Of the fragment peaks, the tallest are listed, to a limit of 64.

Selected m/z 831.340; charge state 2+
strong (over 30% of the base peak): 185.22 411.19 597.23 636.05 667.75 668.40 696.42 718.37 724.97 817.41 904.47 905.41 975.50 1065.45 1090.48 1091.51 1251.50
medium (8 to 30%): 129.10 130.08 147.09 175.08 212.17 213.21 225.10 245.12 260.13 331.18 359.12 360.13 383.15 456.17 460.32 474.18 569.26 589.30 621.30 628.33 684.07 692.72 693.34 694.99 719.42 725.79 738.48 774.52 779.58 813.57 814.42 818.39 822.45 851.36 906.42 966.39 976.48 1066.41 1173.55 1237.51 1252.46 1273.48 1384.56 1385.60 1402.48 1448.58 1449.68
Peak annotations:
* 147.09 = y(1)
* 260.13 = y(2)
* 621.30 = y(5)
* 851.36 = y(7)
* 966.39 = y(8)
* 1065.45 = y(9)
* 1251.50 = y(10)
* 694.99 = y(11)++
* 738.48 = y(12)++
* 411.19 = b(4)
* 597.23 = b(5)
* 696.42 = b(6)
* 1273.48 = b(11)
* 1402.48 = b(12)
* 129.10 = y(1)-H2O
* 718.37 = y(6)-H2O
* 1384.56 = b(12)-H2O
* 383.15 = a(4)
* 569.26 = a(5)
* 822.45 = prec-H2O++
* 719.42 = y(6)-H2O 13C
* 1066.41 = y(9) 13C
* 1252.46 = y(10) 13C
* 1385.60 = b(12)-H2O 13C
Candidates:
1. GESHWVDDDCEEIK: very strong
Chemical formula: C69H100N18O28S | Backbone bonds with an ion: 10 of 13 | Protein: Autotaxin (ENPP2, Q13822) | Position in protein: 140-153 | Order not fixed by the main ion series: G1-E2, C10-E11

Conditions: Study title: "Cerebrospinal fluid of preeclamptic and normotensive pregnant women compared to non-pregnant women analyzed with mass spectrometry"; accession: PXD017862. Material from Homo sapiens was analysed. Recorded for this sample: material: cerebrospinal fluid; clinical group: non-pregnant. The digestion used trypsin. Acquisition details: instrument Orbitrap Fusion Lumos, fragmentation HCD. Fragments were measured at unit resolution, so match them within 0.5 m/z.